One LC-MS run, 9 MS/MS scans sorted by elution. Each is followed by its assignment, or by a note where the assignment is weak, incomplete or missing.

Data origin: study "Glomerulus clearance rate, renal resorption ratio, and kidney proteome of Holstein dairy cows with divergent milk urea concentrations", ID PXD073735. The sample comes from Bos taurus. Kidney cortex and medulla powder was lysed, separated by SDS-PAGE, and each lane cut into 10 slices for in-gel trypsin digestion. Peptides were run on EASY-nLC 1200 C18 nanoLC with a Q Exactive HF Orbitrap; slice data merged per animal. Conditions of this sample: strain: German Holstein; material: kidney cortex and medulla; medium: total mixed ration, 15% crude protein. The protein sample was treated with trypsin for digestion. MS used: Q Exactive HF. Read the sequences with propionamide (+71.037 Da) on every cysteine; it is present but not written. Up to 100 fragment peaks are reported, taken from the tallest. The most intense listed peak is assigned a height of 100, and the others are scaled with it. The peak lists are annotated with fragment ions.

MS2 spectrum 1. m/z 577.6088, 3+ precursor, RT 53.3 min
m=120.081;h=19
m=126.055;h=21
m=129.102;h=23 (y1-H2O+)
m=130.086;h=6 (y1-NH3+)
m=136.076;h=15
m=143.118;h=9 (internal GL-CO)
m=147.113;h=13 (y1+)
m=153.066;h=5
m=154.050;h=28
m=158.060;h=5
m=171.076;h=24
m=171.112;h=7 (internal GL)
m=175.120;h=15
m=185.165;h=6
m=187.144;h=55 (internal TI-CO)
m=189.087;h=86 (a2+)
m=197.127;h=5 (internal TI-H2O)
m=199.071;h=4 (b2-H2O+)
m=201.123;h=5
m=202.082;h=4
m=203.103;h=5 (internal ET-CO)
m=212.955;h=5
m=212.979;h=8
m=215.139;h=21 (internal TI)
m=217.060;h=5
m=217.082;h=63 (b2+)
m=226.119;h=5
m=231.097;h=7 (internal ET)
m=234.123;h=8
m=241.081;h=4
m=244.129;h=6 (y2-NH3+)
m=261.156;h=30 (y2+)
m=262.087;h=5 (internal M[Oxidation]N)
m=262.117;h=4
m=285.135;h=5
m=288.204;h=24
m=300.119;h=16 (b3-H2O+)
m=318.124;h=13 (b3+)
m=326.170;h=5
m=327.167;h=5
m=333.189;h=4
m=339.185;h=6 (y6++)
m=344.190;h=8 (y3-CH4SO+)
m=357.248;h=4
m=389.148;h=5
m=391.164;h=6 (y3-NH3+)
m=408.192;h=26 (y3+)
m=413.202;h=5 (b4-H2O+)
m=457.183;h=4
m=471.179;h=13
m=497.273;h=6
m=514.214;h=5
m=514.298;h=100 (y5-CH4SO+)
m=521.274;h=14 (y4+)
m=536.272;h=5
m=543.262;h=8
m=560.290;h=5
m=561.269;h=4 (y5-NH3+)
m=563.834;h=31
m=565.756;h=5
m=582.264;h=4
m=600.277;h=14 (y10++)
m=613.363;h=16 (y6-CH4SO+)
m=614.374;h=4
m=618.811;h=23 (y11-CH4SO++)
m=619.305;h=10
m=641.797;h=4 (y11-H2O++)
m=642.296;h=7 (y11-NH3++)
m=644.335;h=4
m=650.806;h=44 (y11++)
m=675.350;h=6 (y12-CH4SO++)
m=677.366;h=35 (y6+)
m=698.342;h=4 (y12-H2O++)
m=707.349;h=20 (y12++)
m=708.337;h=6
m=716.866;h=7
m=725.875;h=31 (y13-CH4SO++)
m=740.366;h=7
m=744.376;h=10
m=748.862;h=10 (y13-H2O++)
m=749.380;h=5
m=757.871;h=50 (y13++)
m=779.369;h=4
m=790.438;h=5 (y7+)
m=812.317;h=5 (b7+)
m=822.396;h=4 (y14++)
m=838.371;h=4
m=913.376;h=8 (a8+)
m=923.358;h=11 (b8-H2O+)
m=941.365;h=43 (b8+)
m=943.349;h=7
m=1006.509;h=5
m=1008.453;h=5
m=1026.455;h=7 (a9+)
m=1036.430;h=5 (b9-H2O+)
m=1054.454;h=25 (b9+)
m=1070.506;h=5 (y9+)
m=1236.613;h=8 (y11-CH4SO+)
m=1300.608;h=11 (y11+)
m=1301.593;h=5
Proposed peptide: SETITEEELVGLM[Oxidation]NK, carrying a sodium ion in place of a proton (+21.982 Da) at an undetermined site
Reliability: 0.90

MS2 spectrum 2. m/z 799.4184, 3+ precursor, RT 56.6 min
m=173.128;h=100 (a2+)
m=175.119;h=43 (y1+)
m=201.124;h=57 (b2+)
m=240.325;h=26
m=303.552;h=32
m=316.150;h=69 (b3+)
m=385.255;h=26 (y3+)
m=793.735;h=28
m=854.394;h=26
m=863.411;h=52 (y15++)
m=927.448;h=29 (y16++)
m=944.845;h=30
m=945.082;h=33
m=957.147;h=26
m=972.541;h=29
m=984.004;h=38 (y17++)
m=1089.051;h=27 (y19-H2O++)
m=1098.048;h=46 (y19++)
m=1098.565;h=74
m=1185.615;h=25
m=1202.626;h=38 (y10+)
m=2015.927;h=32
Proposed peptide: TVDLLKGQNHSDDFVQVNPLR via the M+1 peak
Reliability: 0.90

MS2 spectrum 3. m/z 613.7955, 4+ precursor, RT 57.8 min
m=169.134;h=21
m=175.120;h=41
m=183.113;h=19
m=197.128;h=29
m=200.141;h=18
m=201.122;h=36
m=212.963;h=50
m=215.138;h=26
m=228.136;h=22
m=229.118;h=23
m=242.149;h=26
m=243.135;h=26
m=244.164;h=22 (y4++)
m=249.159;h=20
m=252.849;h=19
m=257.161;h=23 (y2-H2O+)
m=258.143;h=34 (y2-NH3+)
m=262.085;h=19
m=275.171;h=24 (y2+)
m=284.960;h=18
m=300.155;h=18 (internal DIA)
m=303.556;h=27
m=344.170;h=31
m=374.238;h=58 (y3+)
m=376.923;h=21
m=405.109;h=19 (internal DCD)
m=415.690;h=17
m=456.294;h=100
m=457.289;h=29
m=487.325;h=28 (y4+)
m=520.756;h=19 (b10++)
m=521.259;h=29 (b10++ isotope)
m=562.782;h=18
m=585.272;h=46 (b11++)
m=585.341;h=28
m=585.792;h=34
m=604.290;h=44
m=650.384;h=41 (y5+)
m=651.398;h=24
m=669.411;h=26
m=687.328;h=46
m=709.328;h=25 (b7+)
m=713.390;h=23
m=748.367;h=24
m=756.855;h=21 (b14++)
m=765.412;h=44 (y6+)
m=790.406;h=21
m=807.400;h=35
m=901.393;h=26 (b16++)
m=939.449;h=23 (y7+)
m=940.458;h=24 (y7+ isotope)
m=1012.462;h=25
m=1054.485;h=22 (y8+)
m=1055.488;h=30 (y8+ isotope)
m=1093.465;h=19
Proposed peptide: HGDGVKDIAFEVEDCDYIVQK via the M+1 peak
Reliability: 0.99

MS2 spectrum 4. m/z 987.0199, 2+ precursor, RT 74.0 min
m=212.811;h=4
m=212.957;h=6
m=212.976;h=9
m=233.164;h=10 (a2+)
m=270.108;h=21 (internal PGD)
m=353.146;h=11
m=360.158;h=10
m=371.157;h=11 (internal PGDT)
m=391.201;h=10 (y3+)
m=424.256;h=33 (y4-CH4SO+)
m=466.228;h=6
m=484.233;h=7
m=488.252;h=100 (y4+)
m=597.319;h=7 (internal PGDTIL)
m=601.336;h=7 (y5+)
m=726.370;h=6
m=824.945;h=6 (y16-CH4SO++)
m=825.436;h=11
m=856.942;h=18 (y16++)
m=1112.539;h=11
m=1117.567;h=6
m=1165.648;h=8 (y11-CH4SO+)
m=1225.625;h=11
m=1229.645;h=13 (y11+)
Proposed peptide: IFPGDTILETGEVIPPM[Oxidation]K
Reliability: 0.40
Close rivals: something unlisted, 0.60

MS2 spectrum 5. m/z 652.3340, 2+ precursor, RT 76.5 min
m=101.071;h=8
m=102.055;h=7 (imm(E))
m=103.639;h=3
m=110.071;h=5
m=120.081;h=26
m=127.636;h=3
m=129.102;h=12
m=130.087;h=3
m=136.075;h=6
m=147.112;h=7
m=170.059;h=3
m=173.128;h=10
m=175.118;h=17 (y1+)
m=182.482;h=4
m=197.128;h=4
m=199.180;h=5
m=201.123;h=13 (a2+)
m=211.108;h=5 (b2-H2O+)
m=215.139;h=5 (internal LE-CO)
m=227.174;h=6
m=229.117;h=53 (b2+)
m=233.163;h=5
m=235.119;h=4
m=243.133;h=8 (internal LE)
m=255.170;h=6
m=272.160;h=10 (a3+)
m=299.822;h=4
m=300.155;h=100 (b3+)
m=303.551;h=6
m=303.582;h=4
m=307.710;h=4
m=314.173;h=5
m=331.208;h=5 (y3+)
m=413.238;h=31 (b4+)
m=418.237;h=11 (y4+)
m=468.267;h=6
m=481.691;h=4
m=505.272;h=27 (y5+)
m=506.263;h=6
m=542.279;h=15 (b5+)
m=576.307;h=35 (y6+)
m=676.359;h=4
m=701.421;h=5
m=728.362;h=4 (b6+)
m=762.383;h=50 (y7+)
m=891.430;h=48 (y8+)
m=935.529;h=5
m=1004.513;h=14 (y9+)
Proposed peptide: [Formyl]-SLALEWASSGVR
Reliability: 0.90

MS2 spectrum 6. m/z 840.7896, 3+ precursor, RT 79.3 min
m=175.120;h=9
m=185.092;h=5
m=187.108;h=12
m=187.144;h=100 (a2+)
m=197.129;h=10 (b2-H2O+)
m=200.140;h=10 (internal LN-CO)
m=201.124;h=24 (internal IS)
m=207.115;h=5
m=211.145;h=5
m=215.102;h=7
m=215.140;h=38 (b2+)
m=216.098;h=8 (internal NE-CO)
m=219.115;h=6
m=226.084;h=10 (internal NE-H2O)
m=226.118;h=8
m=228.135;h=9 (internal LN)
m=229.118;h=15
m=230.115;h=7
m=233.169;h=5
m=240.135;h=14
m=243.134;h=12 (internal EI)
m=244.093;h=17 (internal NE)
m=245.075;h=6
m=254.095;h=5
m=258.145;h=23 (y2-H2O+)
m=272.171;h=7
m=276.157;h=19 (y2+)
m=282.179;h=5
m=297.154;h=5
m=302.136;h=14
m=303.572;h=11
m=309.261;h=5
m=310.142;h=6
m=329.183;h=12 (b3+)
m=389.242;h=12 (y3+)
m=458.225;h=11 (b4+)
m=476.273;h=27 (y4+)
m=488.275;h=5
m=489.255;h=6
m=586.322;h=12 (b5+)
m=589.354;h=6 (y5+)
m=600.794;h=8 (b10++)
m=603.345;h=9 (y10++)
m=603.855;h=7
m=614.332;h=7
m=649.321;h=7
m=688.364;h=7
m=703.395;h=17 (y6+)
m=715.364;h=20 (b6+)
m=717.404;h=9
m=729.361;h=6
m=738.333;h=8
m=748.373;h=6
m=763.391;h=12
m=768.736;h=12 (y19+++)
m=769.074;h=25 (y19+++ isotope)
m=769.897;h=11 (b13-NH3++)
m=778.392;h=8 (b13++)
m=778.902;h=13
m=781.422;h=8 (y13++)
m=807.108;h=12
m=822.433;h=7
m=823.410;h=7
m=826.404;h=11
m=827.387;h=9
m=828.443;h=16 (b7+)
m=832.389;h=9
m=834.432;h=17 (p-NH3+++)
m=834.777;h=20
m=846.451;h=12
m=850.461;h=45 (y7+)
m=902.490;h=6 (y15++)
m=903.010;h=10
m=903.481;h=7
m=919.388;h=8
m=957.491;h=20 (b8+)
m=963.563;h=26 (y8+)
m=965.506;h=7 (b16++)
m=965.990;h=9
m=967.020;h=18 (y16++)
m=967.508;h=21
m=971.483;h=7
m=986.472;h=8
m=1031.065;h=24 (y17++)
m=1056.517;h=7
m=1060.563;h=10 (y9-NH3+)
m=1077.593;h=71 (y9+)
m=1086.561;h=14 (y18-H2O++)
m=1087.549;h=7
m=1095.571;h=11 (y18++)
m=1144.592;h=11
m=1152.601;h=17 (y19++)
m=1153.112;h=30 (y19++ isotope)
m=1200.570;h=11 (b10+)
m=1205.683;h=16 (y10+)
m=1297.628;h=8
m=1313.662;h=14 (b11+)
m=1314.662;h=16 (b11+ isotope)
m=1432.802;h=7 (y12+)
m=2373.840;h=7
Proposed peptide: TLNEKEIEENLKNIFNISLEK via the M+2 peak
Reliability: 0.99

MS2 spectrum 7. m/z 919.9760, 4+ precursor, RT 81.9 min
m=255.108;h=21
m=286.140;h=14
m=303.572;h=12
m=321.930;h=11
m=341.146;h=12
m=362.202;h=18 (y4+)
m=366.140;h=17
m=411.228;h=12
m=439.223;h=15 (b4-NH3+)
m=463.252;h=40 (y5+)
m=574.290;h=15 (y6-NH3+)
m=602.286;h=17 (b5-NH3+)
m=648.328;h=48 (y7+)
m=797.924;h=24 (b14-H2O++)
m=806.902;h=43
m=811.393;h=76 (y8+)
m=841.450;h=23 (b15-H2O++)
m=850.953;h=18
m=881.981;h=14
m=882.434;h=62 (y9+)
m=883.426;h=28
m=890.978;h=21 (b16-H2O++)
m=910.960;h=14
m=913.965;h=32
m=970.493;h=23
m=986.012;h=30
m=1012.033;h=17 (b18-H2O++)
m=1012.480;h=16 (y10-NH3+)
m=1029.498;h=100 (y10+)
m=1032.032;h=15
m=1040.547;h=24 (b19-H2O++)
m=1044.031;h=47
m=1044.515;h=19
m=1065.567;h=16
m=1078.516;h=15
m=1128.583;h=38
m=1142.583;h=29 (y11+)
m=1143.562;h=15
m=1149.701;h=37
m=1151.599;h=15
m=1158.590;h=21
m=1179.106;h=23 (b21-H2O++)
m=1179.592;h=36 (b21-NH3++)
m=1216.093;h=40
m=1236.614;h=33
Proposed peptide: QLDVYNLTARPIIDSVLEGYNGTIFAYGQTGTGK via the M+2 peak
Reliability: 0.50
Close rivals: QLDVYNLTARPIIDSVLEGYN[Deamidated]GTIFAYGQTGTGK via the M+1 peak, 0.05; something unlisted, 0.45
Deamidation and a 13C precursor both add about 1 Da.

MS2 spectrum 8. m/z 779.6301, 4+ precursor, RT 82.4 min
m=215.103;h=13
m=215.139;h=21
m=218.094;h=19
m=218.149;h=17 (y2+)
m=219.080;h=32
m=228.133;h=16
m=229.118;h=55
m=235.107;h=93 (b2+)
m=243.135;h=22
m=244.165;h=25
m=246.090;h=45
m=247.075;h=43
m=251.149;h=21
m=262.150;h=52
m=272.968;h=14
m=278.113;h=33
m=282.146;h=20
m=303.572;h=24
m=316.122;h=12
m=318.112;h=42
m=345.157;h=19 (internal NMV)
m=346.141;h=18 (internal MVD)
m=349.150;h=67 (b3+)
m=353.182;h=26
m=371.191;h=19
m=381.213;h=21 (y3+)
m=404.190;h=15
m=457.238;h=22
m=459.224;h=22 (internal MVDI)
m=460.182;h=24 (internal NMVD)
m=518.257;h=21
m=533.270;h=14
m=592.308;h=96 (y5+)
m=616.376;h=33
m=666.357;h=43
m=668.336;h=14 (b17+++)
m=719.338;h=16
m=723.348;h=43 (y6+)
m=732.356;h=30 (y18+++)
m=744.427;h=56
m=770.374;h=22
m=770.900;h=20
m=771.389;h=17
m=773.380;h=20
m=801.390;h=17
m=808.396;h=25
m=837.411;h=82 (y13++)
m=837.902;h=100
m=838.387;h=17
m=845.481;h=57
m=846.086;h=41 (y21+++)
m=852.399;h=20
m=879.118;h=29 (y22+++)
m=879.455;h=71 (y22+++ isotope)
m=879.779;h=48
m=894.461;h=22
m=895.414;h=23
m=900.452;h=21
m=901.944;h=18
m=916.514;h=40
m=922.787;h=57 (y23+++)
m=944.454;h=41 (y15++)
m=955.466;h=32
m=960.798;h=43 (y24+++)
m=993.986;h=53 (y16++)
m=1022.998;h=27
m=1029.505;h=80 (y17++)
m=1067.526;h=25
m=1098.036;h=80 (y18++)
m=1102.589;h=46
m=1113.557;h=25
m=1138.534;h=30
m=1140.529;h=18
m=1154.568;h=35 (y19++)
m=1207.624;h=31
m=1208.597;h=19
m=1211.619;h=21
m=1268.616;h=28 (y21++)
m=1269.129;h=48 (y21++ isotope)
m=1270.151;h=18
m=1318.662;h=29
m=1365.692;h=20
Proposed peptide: AYNMVDIIHAVVDEREFFEIMPNYAK via the M+1 peak
Reliability: 0.90
Close rivals: AYN[Deamidated]MVDIIHAVVDEREFFEIMPNYAK, 0.05
Deamidation and a 13C precursor both add about 1 Da.

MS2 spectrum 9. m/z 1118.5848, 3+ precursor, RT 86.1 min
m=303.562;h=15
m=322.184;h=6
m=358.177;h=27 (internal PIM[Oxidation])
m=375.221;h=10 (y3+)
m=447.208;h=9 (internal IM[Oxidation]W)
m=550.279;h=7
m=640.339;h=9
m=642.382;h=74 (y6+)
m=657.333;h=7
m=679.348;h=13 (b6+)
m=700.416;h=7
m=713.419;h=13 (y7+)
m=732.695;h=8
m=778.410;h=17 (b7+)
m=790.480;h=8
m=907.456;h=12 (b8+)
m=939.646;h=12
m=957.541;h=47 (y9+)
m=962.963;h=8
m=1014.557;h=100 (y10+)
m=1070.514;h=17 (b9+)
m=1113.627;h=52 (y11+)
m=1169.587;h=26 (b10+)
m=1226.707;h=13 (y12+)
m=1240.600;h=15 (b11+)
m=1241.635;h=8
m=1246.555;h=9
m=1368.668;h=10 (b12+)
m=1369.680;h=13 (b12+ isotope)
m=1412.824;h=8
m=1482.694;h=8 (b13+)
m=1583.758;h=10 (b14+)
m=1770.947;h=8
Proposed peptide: EALDHLVEYVAQNTPIM[Oxidation]WLVGPFAPGIVEK via the M+1 peak
Reliability: 0.75
Close rivals: EALDHLVEYVAQNTPIMW[Oxidation]LVGPFAPGIVEK via the M+1 peak, 0.25
The fragments leave the site open.